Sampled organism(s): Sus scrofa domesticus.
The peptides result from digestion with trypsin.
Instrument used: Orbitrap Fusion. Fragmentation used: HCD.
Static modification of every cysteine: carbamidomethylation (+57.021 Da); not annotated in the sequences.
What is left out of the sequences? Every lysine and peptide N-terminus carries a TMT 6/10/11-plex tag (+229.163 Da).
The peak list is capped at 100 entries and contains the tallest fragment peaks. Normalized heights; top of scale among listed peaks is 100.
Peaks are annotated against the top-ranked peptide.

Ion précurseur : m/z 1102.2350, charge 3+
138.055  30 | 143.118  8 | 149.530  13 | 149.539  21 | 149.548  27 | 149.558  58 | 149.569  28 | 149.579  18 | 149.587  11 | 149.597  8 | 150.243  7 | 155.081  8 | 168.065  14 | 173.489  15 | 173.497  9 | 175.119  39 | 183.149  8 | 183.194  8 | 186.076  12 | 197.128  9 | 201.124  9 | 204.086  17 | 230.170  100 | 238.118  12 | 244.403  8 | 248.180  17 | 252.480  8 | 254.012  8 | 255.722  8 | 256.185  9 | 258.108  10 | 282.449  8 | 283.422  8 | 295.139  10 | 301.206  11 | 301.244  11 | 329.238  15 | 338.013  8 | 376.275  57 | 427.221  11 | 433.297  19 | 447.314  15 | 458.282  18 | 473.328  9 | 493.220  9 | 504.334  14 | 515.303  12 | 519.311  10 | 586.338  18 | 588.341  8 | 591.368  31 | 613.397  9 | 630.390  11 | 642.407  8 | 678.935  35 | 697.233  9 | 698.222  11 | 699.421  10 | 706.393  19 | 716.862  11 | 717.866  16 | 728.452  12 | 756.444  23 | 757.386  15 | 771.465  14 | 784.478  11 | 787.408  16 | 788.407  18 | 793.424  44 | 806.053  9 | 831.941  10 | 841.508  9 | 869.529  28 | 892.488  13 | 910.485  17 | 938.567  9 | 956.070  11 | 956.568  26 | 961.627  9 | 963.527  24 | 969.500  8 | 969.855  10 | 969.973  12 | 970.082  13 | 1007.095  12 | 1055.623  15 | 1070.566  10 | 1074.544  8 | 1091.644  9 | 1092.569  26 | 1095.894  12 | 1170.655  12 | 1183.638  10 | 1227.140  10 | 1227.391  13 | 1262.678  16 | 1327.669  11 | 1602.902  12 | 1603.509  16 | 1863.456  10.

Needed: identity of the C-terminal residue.
K (lysine).

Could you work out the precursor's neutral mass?
Take the m/z, subtract 1.00728, multiply what remains by 3, and you get 3303.683 Da.

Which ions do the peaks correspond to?
* 376.275 = y1 +K
* 447.314 = y2 +A
* 504.334 = y3 +G
* 591.368 = y4 +S
* 706.393 = y5 +D
* 793.424 = y6 +S
* 892.488 = y7 +V
* 963.527 = y8 +A
* 1092.569 = y9 +E
* 1262.678 = y11 +GL
* 329.238 = b1 +V
* 515.303 = b3 +GE
* 586.338 = b4 +A
* 756.444 = b6 +GL
* 869.529 = b7 +L
* 956.568 = b8 +S
* 1055.623 = b9 +V
* 1170.655 = b10 +D
* 301.244 = a1
* 728.452 = a6
* 258.108 = internal GEA
* 230.170 = cleaved tag

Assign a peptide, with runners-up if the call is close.
1) VGEAGLLSVDCSEAGPGTLGLEAVSDSGAK (98%)

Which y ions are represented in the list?
y1, y2, y3, y4, y5, y6, y7, y8, y9 and y11.

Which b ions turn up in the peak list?
b1, b3, b4, b6, b7, b8, b9 and b10.

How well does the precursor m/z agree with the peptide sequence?
Theoretical m/z = 1102.2376, thus error = -2.4 ppm.